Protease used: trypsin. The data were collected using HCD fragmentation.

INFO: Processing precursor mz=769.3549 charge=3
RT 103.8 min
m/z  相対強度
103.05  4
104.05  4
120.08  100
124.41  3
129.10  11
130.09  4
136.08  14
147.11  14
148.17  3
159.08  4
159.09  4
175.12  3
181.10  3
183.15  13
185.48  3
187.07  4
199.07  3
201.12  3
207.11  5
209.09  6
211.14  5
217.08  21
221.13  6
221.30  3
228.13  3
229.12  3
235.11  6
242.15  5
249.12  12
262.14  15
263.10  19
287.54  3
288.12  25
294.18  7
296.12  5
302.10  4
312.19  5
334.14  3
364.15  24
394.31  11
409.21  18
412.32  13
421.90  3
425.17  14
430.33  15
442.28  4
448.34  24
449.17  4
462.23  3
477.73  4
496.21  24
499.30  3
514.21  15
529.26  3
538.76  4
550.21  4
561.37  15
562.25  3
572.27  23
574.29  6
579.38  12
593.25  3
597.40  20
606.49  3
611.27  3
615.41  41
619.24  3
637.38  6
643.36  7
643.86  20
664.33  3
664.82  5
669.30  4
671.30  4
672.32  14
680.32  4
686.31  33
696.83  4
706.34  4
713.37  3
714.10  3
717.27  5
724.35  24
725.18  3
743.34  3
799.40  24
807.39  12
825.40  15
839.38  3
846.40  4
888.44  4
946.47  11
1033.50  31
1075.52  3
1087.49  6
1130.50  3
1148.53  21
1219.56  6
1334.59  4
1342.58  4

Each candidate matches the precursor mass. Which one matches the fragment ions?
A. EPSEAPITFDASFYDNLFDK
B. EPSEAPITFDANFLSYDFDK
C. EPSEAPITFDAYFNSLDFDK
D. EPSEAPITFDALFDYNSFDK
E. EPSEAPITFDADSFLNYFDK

Option E. How many b and y ions match? 11 for A, 11 for B, 11 for C, 11 for D and 16 for E.

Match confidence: 0.99
Assignments: y1 (147.11); y2 (262.14); y3 (409.21); y4 (572.27); y5 (686.31); y6 (799.40); y7 (946.47); y8 (1033.50); y9 (1148.53); y10 (1219.56); y11 (1334.59); b5 (514.21); b6 (611.27); b7 (724.35); b8 (825.40); b10 (1087.49); y1-H2O (129.10); y1-NH3 (130.09); b2-H2O (209.09); b3-H2O (296.12); b4-H2O (425.17); b5-H2O (496.21); b6-H2O (593.25); b7-H2O (706.34); b8-H2O (807.39); b13-H2O (1342.58); internal DA-CO (159.08); internal PI-CO (183.15); internal DA (187.07); internal SE-H2O (199.07); internal SF-CO (207.11); internal PI (211.14); internal SE (217.08); internal TF-CO (221.13); internal LN (228.13); internal SF (235.11); internal TF (249.12); internal FD (263.10); internal SEA (288.12); internal PIT-H2O (294.18); internal DAD (302.10); internal PIT (312.19); internal FDA (334.14); internal TFD (364.15); internal FDAD (449.17); internal SFLN (462.23); internal PITFD (574.29); imm. F (120.08); imm. Y (136.08)